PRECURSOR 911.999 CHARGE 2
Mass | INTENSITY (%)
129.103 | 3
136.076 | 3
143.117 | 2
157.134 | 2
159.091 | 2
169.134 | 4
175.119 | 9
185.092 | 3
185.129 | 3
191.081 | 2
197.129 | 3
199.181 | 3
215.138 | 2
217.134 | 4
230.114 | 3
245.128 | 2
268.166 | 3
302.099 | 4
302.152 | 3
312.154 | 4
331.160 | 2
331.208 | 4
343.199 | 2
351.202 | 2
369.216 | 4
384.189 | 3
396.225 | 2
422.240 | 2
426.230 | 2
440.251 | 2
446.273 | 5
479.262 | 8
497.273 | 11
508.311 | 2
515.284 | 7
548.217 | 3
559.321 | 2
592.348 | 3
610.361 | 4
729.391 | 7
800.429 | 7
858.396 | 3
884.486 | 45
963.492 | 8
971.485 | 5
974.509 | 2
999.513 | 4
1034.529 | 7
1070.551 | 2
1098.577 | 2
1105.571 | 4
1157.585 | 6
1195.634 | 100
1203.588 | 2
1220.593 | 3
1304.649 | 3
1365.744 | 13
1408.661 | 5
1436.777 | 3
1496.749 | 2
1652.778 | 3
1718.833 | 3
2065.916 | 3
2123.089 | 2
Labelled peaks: {"175.119": "y1", "331.208": "y3", "559.321": "y5", "884.486": "y8", "999.513": "y9", "1098.577": "y10", "1195.634": "y11", "1365.744": "y13", "1436.777": "y14", "185.129": "b2", "515.284": "b6", "268.166": "b3-H2O", "369.216": "b4-H2O", "440.251": "b5-H2O", "497.273": "b6-H2O", "610.361": "b7-H2O", "157.134": "a2", "169.134": "internal PV-CO", "197.129": "internal PV", "215.138": "internal LT", "230.114": "internal TAG", "312.154": "internal PVD", "331.160": "internal TTAG", "343.199": "internal TAGI"}
Match: ALTTAGIPVDPVEVEGVR - 0.99
Modifications: none; Monoisotopic mass: 1821.9836 Da; Share of listed intensity explained: 63%; Cleavages seen: 11 of 17; Protein match: NAD-dependent malic enzyme 2 (maeA, A0ABY3Z7E7); Position in protein: 442-459

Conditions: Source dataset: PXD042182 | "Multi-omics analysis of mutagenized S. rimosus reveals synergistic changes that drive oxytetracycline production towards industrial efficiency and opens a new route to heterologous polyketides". Derived from Streptomyces rimosus subsp. rimosus. Recorded for this sample: material: cells. Protein digestion was performed with trypsin. Instrument used: Q Exactive HF. Fragment peaks have been charge-reduced to 1+ wherever their charge could be determined.